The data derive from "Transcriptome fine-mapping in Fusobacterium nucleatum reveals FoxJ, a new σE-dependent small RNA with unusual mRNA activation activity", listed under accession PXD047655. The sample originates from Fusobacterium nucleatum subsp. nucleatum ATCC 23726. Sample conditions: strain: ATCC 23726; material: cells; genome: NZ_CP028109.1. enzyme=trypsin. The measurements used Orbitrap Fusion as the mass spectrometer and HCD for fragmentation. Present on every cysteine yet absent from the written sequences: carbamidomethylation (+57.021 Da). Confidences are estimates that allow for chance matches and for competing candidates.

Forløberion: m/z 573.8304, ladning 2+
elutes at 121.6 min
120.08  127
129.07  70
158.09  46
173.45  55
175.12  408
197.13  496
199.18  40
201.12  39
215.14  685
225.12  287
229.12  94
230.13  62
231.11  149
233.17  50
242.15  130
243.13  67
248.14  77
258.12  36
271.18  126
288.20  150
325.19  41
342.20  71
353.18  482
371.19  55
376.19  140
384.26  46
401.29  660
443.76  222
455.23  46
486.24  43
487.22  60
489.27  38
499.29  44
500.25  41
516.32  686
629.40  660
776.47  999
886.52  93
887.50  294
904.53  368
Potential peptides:
1. ELQFLDLLR (secure, 99%)
Modifications: none; Formula: C53H87N13O15; Theoretical neutral mass: 1145.6445 Da; Error: +1.6 ppm; Explained intensity: 85%; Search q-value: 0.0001; Neutral mass: 1145.646 Da
Peaks accounted for: [(175.12, "y1"), (288.20, "y2"), (401.29, "y3"), (516.32, "y4"), (629.40, "y5"), (776.47, "y6"), (904.53, "y7"), (243.13, "b2"), (371.19, "b3"), (158.09, "y1-NH3"), (271.18, "y2-NH3"), (384.26, "y3-NH3"), (499.29, "y4-NH3"), (886.52, "y7-H2O"), (887.50, "y7-NH3"), (443.76, "y7-H2O^2"), (225.12, "b2-H2O"), (353.18, "b3-H2O"), (500.25, "b4-H2O"), (215.14, "a2"), (201.12, "internal LD-CO"), (229.12, "internal LD"), (242.15, "internal LQ"), (342.20, "internal LDL"), (376.19, "internal FLD"), (489.27, "internal FLDL"), (120.08, "imm. F")]